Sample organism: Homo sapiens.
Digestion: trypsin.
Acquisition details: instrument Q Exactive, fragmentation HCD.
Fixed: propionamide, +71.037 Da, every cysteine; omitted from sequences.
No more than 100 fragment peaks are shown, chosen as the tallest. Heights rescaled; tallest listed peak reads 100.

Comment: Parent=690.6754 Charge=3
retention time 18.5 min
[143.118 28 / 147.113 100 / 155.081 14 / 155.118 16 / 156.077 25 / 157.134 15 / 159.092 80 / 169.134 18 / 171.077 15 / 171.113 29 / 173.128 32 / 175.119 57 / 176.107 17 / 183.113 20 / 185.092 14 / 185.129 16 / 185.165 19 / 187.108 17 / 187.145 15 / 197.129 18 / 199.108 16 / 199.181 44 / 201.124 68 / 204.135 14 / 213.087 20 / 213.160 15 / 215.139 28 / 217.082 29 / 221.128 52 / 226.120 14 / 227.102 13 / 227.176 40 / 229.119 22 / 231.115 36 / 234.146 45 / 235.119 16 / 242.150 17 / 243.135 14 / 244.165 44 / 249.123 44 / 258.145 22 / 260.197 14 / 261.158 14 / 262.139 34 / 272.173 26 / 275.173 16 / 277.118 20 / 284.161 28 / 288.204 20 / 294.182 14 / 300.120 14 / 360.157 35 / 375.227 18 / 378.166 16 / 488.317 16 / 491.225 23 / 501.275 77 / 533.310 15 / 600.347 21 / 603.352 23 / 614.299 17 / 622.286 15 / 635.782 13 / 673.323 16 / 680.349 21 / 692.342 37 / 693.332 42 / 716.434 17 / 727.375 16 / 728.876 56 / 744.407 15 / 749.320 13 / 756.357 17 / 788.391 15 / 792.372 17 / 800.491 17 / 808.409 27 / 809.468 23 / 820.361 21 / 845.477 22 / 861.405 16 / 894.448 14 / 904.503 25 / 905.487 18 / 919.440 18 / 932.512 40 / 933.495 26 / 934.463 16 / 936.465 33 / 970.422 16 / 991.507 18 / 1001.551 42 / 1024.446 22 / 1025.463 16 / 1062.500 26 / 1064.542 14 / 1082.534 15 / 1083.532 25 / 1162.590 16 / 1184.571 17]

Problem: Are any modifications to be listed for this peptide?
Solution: None.

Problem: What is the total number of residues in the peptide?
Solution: Number of residues: 18.

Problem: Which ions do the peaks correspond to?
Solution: 147.113 (y1), 221.128 (a2), 231.115 (b2-H2O), 249.123 (b2), 262.139 (y2), 360.157 (b3-H2O), 375.227 (y3), 378.166 (b3), 488.317 (y4), 614.299 (b5), 635.782 (b11(2+)), 680.349 (y12(2+)), 693.332 (b6-H2O), 728.876 (y13(2+)), 756.357 (b13(2+)), 788.391 (y14-H2O(2+)), 800.491 (y7)

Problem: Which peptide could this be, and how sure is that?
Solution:
1. FTEVHPDYGSHIQALLDK (very likely)